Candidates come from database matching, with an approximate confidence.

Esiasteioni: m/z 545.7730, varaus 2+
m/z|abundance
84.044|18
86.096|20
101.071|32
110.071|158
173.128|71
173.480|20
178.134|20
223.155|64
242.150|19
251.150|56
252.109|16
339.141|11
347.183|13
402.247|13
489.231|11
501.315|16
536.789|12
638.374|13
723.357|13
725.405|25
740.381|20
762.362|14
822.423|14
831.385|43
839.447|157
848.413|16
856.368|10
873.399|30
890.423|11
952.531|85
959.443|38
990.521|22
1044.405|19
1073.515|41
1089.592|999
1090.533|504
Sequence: SLQNHNHQL
P(correct): 0.90
Modified residues: none
Formula: C45H71N17O15
Bonds covered: 4 of 8
Neutral mass: 1089.531 Da
Labelled peaks: precursor at 1090.53; imm(H) at 110.07; a2 at 173.13; b7 at 831.39; b8 at 959.44; imm(Q) at 101.07; y7-NH3 at 873.40; imm(L/I) at 86.10; y2-H2O at 242.15; imm(Q-NH3) at 84.04; y6 at 762.36; y7 at 890.42
Apparently also in the isolation window: HLNSHVRQV, charge 2, m/z 545.30; its peaks: b2 at 251.15; y3 at 402.25; y4 at 501.32; y5 at 638.37; y6 at 725.41; y7 at 839.45; y8 at 952.53

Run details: The origin of the sample is Homo sapiens. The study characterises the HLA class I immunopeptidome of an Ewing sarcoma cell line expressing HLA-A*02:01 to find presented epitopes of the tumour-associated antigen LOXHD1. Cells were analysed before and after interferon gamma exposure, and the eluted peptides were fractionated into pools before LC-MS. The peptides were not produced by a protease digestion step. These spectra were measured on Orbitrap Fusion.